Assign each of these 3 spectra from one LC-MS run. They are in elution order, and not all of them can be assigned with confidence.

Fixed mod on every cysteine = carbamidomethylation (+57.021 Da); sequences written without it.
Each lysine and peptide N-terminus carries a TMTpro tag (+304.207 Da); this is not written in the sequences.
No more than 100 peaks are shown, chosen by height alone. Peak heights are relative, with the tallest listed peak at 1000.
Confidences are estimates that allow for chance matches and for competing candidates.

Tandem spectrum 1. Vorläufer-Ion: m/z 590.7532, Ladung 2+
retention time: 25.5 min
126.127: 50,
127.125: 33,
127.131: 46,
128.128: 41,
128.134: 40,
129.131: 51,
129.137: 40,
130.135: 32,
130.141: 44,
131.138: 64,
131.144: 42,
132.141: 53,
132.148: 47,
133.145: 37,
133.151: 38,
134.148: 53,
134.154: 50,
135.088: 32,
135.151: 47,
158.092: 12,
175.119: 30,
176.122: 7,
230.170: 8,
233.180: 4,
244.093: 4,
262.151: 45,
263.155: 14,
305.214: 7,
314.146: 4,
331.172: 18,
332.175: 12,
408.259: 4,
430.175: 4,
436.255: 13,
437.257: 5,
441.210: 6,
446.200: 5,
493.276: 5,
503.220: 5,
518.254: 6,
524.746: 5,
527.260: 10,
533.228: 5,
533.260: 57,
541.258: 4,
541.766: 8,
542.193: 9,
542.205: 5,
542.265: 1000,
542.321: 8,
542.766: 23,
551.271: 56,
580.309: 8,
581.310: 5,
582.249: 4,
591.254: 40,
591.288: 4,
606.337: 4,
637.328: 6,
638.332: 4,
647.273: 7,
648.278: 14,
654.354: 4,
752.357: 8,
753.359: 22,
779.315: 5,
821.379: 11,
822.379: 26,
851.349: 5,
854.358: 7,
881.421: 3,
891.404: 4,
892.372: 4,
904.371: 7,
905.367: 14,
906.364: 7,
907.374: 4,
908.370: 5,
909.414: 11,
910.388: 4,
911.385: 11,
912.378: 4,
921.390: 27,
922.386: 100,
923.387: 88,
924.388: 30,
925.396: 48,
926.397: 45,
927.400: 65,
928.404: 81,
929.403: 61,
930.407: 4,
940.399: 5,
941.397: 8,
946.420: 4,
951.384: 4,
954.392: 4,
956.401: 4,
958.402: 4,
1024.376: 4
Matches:
1. MGSGDS[Phospho]SR (75%)
2. MGS[Phospho]GDSSR (15%)
These differ only in where the modification sits.
Fragment annotation (best match): 175.119 is y(1) +R; 262.151 is y(2) +S; 436.255 is b(1) +M; 493.276 is b(2) +G; 580.309 is b(3) +S; 637.328 is b(4) +G; 752.357 is b(5) +D; 158.092 is y(1)-NH3; 331.172 is y(3)-H3PO4; 446.200 is y(4)-H3PO4; 503.220 is y(5)-H3PO4; 647.273 is y(7)-H3PO4; 821.379 is b(6)-H3PO4; 408.259 is a(1); 541.766 is p-H3PO4²⁺; 582.249 is p-NH3²⁺; 305.214 is tag ion; 126.127 is reporter; 127.125 is reporter; 127.131 is reporter; 128.128 is reporter; 128.134 is reporter; 129.131 is reporter; 129.137 is reporter; 130.135 is reporter; 130.141 is reporter; 131.138 is reporter; 131.144 is reporter; 132.141 is reporter; 132.148 is reporter; 133.145 is reporter; 133.151 is reporter; 134.148 is reporter; 134.154 is reporter; 135.151 is reporter; 176.122 is y(1) M+1; 263.155 is y(2) M+1; 437.257 is b(1) M+1; 581.310 is b(3) M+1; 638.332 is b(4) M+1

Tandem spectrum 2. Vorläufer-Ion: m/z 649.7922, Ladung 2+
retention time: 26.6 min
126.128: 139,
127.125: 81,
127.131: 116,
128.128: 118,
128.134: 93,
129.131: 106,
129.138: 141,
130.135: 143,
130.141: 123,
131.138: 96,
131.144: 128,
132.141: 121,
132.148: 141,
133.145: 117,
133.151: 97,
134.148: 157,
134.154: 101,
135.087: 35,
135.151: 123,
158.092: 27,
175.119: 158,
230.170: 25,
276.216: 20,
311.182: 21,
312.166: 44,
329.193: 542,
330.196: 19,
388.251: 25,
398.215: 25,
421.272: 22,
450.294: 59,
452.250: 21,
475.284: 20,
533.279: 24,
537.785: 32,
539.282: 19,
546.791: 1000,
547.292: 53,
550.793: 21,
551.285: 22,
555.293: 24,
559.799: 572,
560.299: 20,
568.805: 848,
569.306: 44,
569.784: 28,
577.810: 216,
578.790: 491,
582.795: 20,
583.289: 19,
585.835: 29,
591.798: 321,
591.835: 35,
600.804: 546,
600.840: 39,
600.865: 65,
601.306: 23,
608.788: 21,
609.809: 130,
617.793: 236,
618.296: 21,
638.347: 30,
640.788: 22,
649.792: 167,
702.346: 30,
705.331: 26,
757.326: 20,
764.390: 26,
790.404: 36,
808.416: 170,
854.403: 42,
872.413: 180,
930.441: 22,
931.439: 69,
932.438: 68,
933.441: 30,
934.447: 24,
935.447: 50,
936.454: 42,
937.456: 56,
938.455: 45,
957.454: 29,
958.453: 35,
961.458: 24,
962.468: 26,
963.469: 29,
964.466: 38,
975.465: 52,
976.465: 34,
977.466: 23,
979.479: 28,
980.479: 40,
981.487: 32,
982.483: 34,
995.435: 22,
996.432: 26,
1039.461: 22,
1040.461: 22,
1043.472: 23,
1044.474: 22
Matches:
1. M[Oxidation]SYTS[Phospho]PGR (98%)
Theoretical neutral mass: 1297.5698 Da | Precursor mass error: +0.0 ppm | Cleavages seen: 5 of 7 | Stretches of unproven order: T4-S5, P6-G7
Fragment annotation: 175.119 is y(1) +R; 329.193 is y(3) +PG; 452.250 is b(1) +M[Oxidation]; 539.282 is b(2) +S; 702.346 is b(3) +Y; 158.092 is y(1)-NH3; 311.182 is y(3)-H2O; 312.166 is y(3)-NH3; 398.215 is y(4)-H3PO4; 475.284 is b(2)-CH4SO; 638.347 is b(3)-CH4SO; 872.413 is b(5)-H3PO4; 600.804 is p-H3PO4²⁺; 617.793 is p-CH4SO²⁺; 640.788 is p-H2O²⁺; 649.792 is p²⁺; 126.128 is reporter; 127.125 is reporter; 127.131 is reporter; 128.128 is reporter; 128.134 is reporter; 129.131 is reporter; 129.138 is reporter; 130.135 is reporter; 130.141 is reporter; 131.138 is reporter; 131.144 is reporter; 132.141 is reporter; 132.148 is reporter; 133.145 is reporter; 133.151 is reporter; 134.148 is reporter; 134.154 is reporter; 135.151 is reporter; 330.196 is y(3) M+1; 601.306 is p-H3PO4²⁺ M+1; 618.296 is p-CH4SO²⁺ M+1

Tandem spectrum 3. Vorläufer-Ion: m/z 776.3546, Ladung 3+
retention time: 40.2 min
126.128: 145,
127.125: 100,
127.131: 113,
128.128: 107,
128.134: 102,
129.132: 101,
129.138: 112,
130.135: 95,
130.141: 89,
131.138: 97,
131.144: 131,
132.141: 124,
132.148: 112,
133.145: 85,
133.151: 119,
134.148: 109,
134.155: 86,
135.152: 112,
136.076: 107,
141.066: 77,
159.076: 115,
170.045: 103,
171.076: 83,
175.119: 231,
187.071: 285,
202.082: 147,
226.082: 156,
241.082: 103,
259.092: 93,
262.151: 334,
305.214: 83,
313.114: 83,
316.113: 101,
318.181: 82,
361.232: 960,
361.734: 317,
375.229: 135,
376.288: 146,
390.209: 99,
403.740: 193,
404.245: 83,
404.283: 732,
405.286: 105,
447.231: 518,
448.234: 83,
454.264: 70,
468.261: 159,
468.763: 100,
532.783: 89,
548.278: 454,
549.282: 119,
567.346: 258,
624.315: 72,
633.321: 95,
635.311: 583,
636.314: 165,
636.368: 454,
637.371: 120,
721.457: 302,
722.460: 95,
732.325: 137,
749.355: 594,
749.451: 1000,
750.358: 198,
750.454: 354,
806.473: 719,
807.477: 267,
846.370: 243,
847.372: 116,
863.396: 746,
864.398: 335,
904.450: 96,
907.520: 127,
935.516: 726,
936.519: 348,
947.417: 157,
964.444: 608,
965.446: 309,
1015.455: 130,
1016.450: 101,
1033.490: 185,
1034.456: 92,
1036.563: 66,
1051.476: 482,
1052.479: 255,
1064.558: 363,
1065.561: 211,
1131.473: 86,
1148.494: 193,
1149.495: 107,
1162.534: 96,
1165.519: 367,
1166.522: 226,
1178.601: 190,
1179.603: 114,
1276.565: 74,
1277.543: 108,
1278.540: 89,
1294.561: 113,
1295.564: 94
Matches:
1. VYS[Phospho]LGEENSTNNSTGQSR (99%)
Theoretical neutral mass: 2326.0399 Da | Precursor mass error: +0.9 ppm | Cleavages seen: 15 of 17 | Stretches of unproven order: S3-G5
Fragment annotation: 175.119 is y(1) +R; 262.151 is y(2) +S; 390.209 is y(3) +Q; 447.231 is y(4) +G; 548.278 is y(5) +T; 635.311 is y(6) +S; 749.355 is y(7) +N; 863.396 is y(8) +N; 964.444 is y(9) +T; 1051.476 is y(10) +S; 1165.519 is y(11) +N; 1294.561 is y(12) +E; 404.283 is b(1) +V; 567.346 is b(2) +Y; 904.450 is b(5) +S[Phospho]LG; 1033.490 is b(6) +E; 1162.534 is b(7) +E; 732.325 is y(7)-NH3; 846.370 is y(8)-NH3; 947.417 is y(9)-NH3; 1034.456 is y(10)-NH3; 1148.494 is y(11)-NH3; 1277.543 is y(12)-NH3; 636.368 is b(3)-H3PO4; 749.451 is b(4)-H3PO4; 806.473 is b(5)-H3PO4; 935.516 is b(6)-H3PO4; 1064.558 is b(7)-H3PO4; 1178.601 is b(8)-H3PO4; 376.288 is a(1); 141.066 is int TG-H2O; 159.076 is int TG; 187.071 is int GE; 202.082 is int NS; 241.082 is int EE-H2O; 259.092 is int EE; 316.113 is int GEE; 136.076 is imm Y; 305.214 is tag ion; 126.128 is reporter; 127.125 is reporter; 127.131 is reporter; 128.128 is reporter; 128.134 is reporter; 129.132 is reporter; 129.138 is reporter; 130.135 is reporter; 130.141 is reporter; 131.138 is reporter; 131.144 is reporter; 132.141 is reporter; 132.148 is reporter; 133.145 is reporter; 133.151 is reporter; 134.148 is reporter; 134.155 is reporter; 135.152 is reporter; 405.286 is b(1) M+1; 448.234 is y(4) M+1; 549.282 is y(5) M+1; 636.314 is y(6) M+1; 637.371 is b(3)-H3PO4 M+1; 750.358 is y(7) M+1; 750.454 is b(4)-H3PO4 M+1; 807.477 is b(5)-H3PO4 M+1; 847.372 is y(8)-NH3 M+1; 864.398 is y(8) M+1; 936.519 is b(6)-H3PO4 M+1; 965.446 is y(9) M+1; 1052.479 is y(10) M+1; 1065.561 is b(7)-H3PO4 M+1; 1149.495 is y(11)-NH3 M+1; 1166.522 is y(11) M+1; 1179.603 is b(8)-H3PO4 M+1; 1278.540 is y(12)-NH3 M+1; 1295.564 is y(12) M+1

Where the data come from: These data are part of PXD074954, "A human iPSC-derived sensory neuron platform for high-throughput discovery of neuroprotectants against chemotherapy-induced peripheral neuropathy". Taxon: Homo sapiens. Sample conditions: run type: fraction series; extract: Fe-NTA phosphopeptide enrichment; fraction: 21. Enzyme used for proteolysis: trypsin. Peptides were fragmented with HCD and the spectra were recorded on Orbitrap Ascend.